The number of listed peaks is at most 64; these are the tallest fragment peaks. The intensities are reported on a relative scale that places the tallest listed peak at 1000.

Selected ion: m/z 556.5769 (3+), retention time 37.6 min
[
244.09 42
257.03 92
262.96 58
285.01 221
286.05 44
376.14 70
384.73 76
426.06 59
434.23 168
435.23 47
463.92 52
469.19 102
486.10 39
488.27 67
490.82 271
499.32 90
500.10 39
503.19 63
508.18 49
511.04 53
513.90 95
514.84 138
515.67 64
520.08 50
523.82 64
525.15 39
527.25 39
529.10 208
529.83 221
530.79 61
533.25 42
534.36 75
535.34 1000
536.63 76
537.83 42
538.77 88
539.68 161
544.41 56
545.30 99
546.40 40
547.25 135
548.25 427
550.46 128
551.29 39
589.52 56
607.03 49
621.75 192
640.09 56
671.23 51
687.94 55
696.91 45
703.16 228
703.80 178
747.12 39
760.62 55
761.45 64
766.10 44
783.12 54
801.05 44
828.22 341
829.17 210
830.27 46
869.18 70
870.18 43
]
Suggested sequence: M[Oxidation]DYM[Oxidation]DLVQNHVDR
Conf.: confident, 99%
Could also be: none in contention
Explained intensity: 24% | Cleavages seen: 7 of 12 | Order not shown by the fragments: M1-D2, N9-R13
Matched peaks: y6³⁺ = 257.03, b2 = 262.96, y6²⁺ = 384.73, b3 = 426.06, y7²⁺ = 434.23, y8²⁺ = 490.82, b8²⁺ = 514.84, y9²⁺ = 548.25, y10²⁺ = 621.75, y11²⁺ = 703.16

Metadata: The digestion used trypsin. These are CID spectra. Expect fragment mass errors of up to 0.5 m/z.